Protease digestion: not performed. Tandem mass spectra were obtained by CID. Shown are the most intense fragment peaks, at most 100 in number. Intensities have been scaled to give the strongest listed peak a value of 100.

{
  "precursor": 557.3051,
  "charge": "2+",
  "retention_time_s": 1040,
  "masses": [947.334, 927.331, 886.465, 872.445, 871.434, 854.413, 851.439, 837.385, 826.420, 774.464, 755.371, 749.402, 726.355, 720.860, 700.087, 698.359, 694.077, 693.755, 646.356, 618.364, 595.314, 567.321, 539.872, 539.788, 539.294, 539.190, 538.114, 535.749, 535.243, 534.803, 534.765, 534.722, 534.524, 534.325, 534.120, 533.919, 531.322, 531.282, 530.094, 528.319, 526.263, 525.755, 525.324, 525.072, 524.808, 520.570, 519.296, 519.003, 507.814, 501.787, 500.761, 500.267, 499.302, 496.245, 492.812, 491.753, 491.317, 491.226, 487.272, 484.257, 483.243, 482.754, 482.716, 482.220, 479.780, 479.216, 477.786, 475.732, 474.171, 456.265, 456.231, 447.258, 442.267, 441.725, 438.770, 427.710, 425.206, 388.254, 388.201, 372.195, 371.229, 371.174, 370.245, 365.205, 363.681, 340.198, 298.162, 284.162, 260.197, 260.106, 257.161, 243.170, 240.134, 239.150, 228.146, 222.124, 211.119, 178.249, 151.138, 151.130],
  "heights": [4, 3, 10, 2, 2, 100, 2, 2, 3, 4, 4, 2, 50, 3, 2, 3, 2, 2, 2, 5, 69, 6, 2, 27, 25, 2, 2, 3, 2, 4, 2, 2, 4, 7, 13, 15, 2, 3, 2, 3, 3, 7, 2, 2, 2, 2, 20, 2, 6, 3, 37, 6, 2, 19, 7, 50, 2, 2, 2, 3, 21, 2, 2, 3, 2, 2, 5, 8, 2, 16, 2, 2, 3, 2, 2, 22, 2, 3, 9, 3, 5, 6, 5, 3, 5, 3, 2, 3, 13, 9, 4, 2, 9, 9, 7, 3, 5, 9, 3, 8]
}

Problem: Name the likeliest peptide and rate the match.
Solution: ARHMVMQKL
Match confidence: confident, 99%

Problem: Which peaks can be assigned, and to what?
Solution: 211.119: b2-NH3 | 228.146: b2 | 243.170: y2-NH3 | 257.161: internal-QK | 260.106: internal-MQ | 260.197: y2 | 298.162: b5++ | 363.681: b6++ | 365.205: b3 | 370.245: y3-H2O | 371.229: y3-NH3 | 388.201: internal-MQK | 388.254: y3 | 425.206: internal-RHM | 427.710: b7++ | 479.216: b4-NH3 | 482.754: b8-H2O++ | 483.243: b8-NH3++ | 487.272: internal-VMQK | 491.753: b8++ | 496.245: b4 | 519.296: y4 | 567.321: a5 | 595.314: b5 | 618.364: y5 | 698.359: a6 | 726.355: b6 | 749.402: y6 | 826.420: a7 | 837.385: b7-NH3 | 854.413: b7 | 886.465: y7

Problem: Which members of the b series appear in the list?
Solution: b2, b3, b4, b5, b6, b7 and b8.